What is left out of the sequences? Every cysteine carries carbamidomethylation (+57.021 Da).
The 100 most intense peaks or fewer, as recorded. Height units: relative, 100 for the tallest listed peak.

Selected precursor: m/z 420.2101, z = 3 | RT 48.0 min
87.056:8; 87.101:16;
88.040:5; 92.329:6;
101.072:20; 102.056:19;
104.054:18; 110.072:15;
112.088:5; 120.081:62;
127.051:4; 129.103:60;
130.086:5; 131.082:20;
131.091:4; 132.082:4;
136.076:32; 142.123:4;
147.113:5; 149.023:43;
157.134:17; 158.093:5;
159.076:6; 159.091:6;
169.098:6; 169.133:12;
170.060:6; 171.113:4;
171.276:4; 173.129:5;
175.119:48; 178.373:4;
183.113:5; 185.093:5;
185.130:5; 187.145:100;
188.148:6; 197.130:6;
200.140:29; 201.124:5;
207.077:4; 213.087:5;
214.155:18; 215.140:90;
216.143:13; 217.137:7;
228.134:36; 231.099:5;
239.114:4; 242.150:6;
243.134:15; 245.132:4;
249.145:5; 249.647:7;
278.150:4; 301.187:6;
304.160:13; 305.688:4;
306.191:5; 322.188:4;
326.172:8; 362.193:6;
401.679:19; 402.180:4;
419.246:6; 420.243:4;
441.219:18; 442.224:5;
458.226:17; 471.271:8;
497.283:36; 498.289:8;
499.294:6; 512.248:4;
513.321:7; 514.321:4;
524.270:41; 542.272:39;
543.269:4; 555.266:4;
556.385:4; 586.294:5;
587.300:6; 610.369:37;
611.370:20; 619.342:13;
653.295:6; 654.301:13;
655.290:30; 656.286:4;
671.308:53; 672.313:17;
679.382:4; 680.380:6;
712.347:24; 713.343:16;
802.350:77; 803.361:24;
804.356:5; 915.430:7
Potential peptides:
1) LETLMETHER, almost certain
Modifications: none
Monoisotopic mass: 1257.6023 Da
Explained intensity: 34%
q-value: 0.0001
Protein match: 3-hydroxy-3-methylglutaryl-coenzyme A reductase (Hmgcr, Q01237)
Location: 480-489
Species: Mus musculus
Measured neutral mass: 1257.608 Da
Order taken from the database: L1-E2
Fragment annotation:
| m/z | ion |
|---|---|
| 175.119 | y(1)+ +R |
| 304.160 | y(2)+ +E |
| 441.219 | y(3)+ +H |
| 542.272 | y(4)+ +T |
| 671.308 | y(5)+ +E |
| 802.350 | y(6)+ +M |
| 401.679 | y(6)++ |
| 915.430 | y(7)+ +L |
| 458.226 | y(7)++ |
| 243.134 | b(2)+ +LE |
| 158.093 | y(1)-NH3+ |
| 653.295 | y(5)-H2O+ |
| 326.172 | b(3)-H2O+ |
| 215.140 | a(2)+ |
| 102.056 | imm(E) |
| 104.054 | imm(M) |
| 110.072 | imm(H) |
| 112.088 | imm(R-NH3) |
| 216.143 | a(2)+ M+1 |
| 402.180 | y(6)++ M+1 |
| 442.224 | y(3)+ M+1 |
| 672.313 | y(5)+ M+1 |

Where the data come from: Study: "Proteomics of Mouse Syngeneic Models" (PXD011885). The sample analysed here came from Mus musculus. Sample details: strain: F9; tumor type: teratocarcinoma; extract: membrane-enriched fraction. Protease used: trypsin. Spectra were recorded on Q Exactive using HCD fragmentation.